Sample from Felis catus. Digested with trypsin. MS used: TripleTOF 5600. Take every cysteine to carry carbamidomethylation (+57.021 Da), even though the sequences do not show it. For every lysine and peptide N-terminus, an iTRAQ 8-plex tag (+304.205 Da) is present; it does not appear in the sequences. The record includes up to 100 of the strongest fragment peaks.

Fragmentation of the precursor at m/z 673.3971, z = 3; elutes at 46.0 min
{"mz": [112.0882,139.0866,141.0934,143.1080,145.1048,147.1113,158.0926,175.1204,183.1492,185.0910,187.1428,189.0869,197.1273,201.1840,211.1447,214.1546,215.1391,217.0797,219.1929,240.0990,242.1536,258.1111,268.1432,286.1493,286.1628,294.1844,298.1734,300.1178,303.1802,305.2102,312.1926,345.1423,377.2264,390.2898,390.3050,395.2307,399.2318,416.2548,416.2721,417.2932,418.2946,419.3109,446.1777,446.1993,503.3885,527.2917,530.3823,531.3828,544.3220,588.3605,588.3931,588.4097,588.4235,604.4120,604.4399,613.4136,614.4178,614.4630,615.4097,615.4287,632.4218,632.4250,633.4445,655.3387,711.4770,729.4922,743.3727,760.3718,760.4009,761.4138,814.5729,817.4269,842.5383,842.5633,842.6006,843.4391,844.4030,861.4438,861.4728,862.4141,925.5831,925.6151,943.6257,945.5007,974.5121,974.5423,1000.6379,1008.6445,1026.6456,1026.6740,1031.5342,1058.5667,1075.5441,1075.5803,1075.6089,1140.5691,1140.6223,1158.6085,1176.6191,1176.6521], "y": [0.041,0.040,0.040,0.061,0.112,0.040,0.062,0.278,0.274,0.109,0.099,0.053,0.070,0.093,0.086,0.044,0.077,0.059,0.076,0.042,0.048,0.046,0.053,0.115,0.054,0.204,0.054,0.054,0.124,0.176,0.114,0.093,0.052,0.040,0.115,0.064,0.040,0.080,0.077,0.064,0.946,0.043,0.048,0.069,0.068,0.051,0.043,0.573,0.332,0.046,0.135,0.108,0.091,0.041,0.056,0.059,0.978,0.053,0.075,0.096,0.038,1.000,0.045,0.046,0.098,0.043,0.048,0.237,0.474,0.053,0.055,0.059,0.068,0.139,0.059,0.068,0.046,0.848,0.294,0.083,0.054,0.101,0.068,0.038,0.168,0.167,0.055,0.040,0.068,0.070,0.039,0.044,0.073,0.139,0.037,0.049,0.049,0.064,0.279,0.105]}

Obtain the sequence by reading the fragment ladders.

The neutral mass of the precursor (m/z 673.3971, 3+) is 2017.169 Da.

With water plus a proton (19.018) as the starting point, the y ladder from the C-terminus reads:
y1 175.1204: +156.1026 = R
y2 303.1802: +128.0598 = Q
y3 416.2548: +113.0746 = L/I
y4 544.3220: +128.0672 = Q
y6 760.4009: +216.0789 = maybe D + T, or E + S; order not shown
y7 861.4438: +101.0429 = T
y8 974.5121: +113.0683 = L/I
y10 1176.6191: +202.1070 = possibly T + T
Step from the last y ion to MH+: 841.56 = a gap (residues unknown)

b ladder, starting at 1.007 for a proton, read from the N-terminus:
b1 418.2946: +417.2873 = L/I with the terminal +304.21
b2 531.3828: +113.0882 = L/I
b3 632.4250: +101.0422 = T
b4 729.4922: +97.0672 = P
b5 842.5633: +113.0711 = L/I
b6 943.6257: +101.0624 = T

Given the precursor mass, the b ion at 943.6257 and the y ion at 974.5121 break bonds that are 101.05 apart: T

From these steps alone: LLTPLTTLT[gap 216.0789]QLQR. Leu and Ile weigh the same, so both are written L.

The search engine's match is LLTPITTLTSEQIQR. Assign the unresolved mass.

SE weighs 216.075, for the gap of 216.0789.
Its calculated mass is 2017.173 Da, and the precursor gives 2017.169.

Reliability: 0.99
Ion assignments:
| m/z | ion |
|---|---|
| 112.0882 | immonium R-NH3 |
| 158.0926 | y1-NH3 |
| 175.1204 | y1 |
| 183.1492 | internal-PI-CO |
| 187.1428 | internal-LT-CO |
| 189.0869 | internal-TS |
| 197.1273 | internal-LT-H2O |
| 211.1447 | internal-PI |
| 215.1391 | internal-LT |
| 240.0990 | internal-EQ-H2O |
| 258.1111 | internal-EQ |
| 286.1493 | y2-NH3 |
| 294.1844 | internal-LTP-H2O |
| 303.1802 | y2 |
| 312.1926 | internal-LTP |
| 345.1423 | internal-SEQ |
| 390.3050 | a1 |
| 399.2318 | y3-NH3 |
| 416.2548 | y3 |
| 418.2946 | b1 |
| 503.3885 | a2 |
| 527.2917 | y4-NH3 |
| 531.3828 | b2 |
| 544.3220 | y4 |
| 604.4399 | a3 |
| 614.4178 | b3-H2O |
| 632.4250 | b3 |
| 711.4770 | b4-H2O |
| 729.4922 | b4 |
| 743.3727 | y6-NH3 |
| 760.4009 | y6 |
| 814.5729 | a5 |
| 842.5633 | b5 |
| 843.4391 | y7-H2O |
| 844.4030 | y7-NH3 |
| 861.4438 | y7 |
| 925.6151 | b6-H2O |
| 943.6257 | b6 |
| 974.5121 | y8 |
| 1026.6456 | b7-H2O |
| 1058.5667 | y9-NH3 |
| 1075.5803 | y9 |
| 1158.6085 | y10-H2O |
| 1176.6191 | y10 |